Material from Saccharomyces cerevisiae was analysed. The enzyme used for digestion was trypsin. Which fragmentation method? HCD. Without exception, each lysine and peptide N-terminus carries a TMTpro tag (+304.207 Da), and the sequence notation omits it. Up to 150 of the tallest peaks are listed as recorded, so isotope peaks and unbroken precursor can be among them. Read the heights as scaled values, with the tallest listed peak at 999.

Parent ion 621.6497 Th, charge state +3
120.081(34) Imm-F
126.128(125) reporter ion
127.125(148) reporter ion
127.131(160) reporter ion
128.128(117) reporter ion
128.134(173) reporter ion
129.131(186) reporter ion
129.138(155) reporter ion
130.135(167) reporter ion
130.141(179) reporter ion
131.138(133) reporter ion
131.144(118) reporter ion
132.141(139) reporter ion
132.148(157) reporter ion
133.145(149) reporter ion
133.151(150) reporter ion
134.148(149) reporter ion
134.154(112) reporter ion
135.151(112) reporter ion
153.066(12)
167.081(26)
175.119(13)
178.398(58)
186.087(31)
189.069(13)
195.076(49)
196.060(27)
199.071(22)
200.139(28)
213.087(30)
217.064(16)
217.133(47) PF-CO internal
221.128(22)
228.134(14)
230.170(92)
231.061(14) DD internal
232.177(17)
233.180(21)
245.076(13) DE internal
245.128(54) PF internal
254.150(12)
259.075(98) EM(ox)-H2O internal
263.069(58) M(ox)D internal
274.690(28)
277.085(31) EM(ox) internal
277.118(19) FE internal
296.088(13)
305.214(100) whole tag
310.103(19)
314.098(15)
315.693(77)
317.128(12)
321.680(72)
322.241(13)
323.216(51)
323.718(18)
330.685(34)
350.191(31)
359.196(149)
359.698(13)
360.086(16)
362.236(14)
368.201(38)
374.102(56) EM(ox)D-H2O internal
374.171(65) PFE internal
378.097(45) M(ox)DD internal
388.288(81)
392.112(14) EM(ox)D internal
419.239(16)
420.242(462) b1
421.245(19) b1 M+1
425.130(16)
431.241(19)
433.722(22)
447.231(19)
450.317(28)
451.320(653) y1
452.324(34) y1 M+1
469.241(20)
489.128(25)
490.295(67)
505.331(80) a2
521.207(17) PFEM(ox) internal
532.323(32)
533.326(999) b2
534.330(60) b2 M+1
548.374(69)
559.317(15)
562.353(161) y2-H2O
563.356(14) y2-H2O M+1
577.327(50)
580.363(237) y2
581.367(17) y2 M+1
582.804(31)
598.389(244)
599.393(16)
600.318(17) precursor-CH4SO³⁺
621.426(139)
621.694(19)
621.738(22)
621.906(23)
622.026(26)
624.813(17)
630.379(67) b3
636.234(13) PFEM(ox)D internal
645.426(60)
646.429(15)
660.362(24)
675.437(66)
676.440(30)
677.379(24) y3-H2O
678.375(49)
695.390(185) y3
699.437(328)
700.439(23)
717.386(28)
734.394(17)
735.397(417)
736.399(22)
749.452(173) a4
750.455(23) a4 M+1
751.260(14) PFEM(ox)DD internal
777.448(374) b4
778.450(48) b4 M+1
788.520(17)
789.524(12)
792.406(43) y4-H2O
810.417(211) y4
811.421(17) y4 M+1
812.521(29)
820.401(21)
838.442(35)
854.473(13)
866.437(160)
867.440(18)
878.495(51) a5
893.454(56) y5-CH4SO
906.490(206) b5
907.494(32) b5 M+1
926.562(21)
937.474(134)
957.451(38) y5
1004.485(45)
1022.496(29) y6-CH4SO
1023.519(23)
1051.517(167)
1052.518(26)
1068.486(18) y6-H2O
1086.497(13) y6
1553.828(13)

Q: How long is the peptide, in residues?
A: Residue count: 10.

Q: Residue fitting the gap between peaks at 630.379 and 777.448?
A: The peaks are 147.069 apart, matching phenylalanine (F) with residue mass 147.068.

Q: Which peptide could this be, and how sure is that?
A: {"DLPFEM(ox)DDEK": "99%"}